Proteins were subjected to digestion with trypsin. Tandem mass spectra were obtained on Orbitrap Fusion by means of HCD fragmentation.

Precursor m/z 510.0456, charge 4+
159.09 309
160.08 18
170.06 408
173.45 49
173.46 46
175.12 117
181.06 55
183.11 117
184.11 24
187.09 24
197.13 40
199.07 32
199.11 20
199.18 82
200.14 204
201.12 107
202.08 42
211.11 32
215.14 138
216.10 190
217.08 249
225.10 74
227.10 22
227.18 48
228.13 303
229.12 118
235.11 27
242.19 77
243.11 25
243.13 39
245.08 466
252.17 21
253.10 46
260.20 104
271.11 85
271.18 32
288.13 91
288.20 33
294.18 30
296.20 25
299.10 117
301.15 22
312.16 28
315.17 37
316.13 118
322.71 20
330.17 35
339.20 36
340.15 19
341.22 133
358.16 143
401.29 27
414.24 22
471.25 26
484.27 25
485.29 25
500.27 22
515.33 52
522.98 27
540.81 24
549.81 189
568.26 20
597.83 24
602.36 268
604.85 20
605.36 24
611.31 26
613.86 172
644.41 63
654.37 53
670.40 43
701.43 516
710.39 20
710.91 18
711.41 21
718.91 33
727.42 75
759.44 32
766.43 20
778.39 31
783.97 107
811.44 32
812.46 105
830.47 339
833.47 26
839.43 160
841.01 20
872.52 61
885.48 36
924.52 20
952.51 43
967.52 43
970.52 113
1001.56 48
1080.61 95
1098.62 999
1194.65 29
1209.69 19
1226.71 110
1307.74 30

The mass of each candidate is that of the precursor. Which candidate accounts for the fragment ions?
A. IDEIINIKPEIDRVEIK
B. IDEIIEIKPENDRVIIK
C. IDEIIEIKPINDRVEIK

Option A, IDEIINIKPEIDRVEIK.

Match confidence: very high
Fragment assignments:
  1098.62 y9
  549.81 y9^2
  613.86 y10^2
  358.16 b3
  341.22 internal IIN
  229.12 b2
  1226.71 y10
  201.12 a2
  783.97 y13^2
  260.20 y2
  1080.61 y9-18
  242.19 y2-18
  727.42 y12^2
  644.41 y5
  872.52 y7
  1001.56 y8
  670.40 y11^2
  330.17 a3
  718.91 y12-17^2
  211.11 b2-18
  759.44 y6
  522.98 y13^3
  471.25 b4
  611.31 internal PEIDR
  485.29 y12^3
  540.81 y9-18^2
  605.36 y10-18^2 iso1
  604.85 y10-18^2
  766.43 b13-18^2
  322.71 y5^2
  1209.69 y10-17
  340.15 b3-18
Further peaks fit a co-eluting peptide: WEVSNLIR, 2+, precursor 508.78. Ions: y1 175.12, y2 288.20, b2 316.13, y3 401.29, y4 515.33, y5 602.36, y6 701.43, y7 830.47